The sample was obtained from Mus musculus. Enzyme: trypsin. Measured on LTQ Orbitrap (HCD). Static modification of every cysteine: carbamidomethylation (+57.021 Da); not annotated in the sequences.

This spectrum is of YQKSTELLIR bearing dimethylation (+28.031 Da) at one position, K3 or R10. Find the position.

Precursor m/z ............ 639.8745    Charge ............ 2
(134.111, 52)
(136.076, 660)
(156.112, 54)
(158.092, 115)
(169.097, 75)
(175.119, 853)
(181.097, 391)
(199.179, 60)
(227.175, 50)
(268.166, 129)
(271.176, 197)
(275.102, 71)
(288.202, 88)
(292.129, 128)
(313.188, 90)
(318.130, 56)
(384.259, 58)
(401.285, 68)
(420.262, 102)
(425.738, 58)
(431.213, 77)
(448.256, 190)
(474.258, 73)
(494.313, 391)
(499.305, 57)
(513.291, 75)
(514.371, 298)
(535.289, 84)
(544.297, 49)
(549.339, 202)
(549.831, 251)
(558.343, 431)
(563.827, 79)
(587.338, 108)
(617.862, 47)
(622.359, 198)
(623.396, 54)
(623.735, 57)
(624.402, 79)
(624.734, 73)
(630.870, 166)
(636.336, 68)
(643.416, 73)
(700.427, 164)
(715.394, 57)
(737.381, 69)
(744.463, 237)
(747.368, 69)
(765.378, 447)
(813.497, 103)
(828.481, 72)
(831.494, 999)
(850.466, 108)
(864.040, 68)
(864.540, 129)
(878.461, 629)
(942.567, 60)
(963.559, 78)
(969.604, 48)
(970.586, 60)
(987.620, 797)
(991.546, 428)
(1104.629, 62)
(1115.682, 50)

Answer: K3 (YQK(+28.03)STELLIR). Ion evidence (y_1+ at 175.119, y_7+ at 831.494 and b_7+ at 878.461) fits K3, not R10.

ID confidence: 90%
Ions assigned: 136.076 (immonium Y), 158.092 (y_1-NH3+), 175.119 (y_1+), 199.179 (internal LL-CO), 227.175 (internal LL), 271.176 (y_2-NH3+), 275.102 (b_2-NH3+), 288.202 (y_2+), 292.129 (b_2+), 318.130 (internal STE), 384.259 (y_3-NH3+), 401.285 (y_3+), 420.262 (a_3+), 431.213 (internal STEL), 448.256 (b_3+), 474.258 (internal K(+28.03)STE), 494.313 (y_8++), 514.371 (y_4+), 535.289 (b_4+), 549.339 (y_9-H2O++), 549.831 (y_9-NH3++), 558.343 (y_9++), 630.870 (parent-H2O++), 636.336 (b_5+), 643.416 (y_5+), 737.381 (a_6+), 744.463 (y_6+), 747.368 (b_6-H2O+), 765.378 (b_6+), 831.494 (y_7+), 850.466 (a_7+), 878.461 (b_7+), 969.604 (y_8-H2O+), 970.586 (y_8-NH3+), 987.620 (y_8+), 991.546 (b_8+), 1104.629 (b_9+), 1115.682 (y_9+)